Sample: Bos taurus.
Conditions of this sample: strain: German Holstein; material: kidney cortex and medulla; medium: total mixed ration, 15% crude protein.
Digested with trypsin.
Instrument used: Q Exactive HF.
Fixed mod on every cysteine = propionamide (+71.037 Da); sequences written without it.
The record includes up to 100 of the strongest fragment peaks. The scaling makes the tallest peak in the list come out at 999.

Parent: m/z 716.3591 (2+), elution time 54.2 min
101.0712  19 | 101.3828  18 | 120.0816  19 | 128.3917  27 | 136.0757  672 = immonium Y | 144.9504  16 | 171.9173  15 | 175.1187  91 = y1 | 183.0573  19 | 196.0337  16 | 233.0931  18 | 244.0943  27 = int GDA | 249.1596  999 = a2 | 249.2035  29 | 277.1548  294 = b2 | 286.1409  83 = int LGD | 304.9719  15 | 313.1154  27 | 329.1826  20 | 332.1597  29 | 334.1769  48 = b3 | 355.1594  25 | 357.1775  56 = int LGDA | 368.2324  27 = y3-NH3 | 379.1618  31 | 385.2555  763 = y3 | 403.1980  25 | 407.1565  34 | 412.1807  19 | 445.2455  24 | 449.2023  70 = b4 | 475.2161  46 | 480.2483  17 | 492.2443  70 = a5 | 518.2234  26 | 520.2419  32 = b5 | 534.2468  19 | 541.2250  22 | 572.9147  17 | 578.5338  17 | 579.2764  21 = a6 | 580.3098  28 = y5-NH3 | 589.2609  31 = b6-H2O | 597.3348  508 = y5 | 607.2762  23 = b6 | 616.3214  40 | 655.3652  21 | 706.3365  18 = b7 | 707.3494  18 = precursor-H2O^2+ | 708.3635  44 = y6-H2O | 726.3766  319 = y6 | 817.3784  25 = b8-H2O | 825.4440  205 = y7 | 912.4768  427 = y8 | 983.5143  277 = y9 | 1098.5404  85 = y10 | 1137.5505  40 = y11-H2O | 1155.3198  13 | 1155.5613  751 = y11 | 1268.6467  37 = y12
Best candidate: YLGDASVEPDPLR
Estimated probability: 0.99
PTMs: none; Calculated monoisotopic mass: 1430.7042 Da; Error: -0.4 ppm; Explained intensity: 90%; Bond coverage: 10 of 12; Protein: NADH dehydrogenase [ubiquinone] 1 beta subcomplex subunit 7 (NDUFB7, Q02368); Residues: 9-21; Order not shown by the fragments: P9-D10, P11-L12